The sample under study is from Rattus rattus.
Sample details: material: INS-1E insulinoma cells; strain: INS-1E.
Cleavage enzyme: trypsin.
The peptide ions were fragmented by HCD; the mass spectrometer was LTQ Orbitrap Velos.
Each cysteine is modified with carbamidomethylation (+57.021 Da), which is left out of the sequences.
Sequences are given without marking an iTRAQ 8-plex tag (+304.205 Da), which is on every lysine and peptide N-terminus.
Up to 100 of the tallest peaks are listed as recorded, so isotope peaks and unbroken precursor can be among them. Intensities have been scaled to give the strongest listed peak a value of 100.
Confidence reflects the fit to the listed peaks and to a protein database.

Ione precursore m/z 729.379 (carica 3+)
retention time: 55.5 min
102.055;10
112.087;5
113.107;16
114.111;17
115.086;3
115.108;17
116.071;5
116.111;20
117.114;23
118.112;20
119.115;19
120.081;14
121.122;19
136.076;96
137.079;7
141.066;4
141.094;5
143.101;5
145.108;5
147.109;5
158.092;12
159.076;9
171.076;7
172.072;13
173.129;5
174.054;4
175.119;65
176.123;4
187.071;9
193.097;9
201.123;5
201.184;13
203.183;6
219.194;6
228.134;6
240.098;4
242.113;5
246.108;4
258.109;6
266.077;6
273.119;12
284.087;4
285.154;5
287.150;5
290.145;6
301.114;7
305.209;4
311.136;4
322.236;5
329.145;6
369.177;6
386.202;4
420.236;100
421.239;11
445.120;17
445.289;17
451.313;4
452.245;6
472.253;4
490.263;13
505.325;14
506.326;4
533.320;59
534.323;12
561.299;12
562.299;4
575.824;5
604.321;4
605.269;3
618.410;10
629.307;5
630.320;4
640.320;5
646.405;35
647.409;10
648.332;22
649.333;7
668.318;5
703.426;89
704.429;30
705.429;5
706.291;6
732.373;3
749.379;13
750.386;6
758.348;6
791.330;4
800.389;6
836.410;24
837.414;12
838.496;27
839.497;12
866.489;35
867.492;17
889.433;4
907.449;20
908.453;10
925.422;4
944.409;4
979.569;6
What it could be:
  DLLGYLNGEASTSASIDR 0.99
Cleavages seen: 14 of 17
Protein: Parafibromin (Cdc73, Q4V8C8)
Measured neutral mass: 2185.115 Da
Order not shown by the fragments: N7-E9, S15-I16
Peak labels: 175.119: y1, 290.145: y2, 490.263: y4, 561.299: y5, 648.332: y6, 749.379: y7, 836.410: y8, 907.449: y9, 420.236: b1, 533.320: b2, 646.405: b3, 703.426: b4, 866.489: b5, 979.569: b6, 158.092: y1-17, 273.119: y2-17, 386.202: y3-17, 472.253: y4-18, 630.320: y6-18, 889.433: y9-18, 505.325: a2, 618.410: a3, 838.496: a5, 141.066: internal-AS-18, 159.076: internal-AS, 172.072: internal-NG, 173.129: internal-SI-28, 187.071: internal-GE, 201.123: internal-SI, 228.134: internal-LN, 240.098: internal-GEA-18, 246.108: internal-SAS, 258.109: internal-GEA, 285.154: internal-LNG, 301.114: internal-NGE, 102.055: immonium E, 112.087: immonium R-17, 136.076: immonium Y, 305.209: tag ion, 113.107: reporter, 114.111: reporter, 115.108: reporter, 116.111: reporter, 117.114: reporter, 118.112: reporter, 119.115: reporter, 121.122: reporter, 137.079: immonium Y+i, 176.123: y1+i, 421.239: b1+i, 506.326: a2+i, 534.323: b2+i, 562.299: y5+i, 647.409: b3+i, 649.333: y6+i, 704.429: b4+i, 705.429: b4+2i, 750.386: y7+i, 837.414: y8+i, 839.497: a5+i, 867.492: b5+i, 908.453: y9+i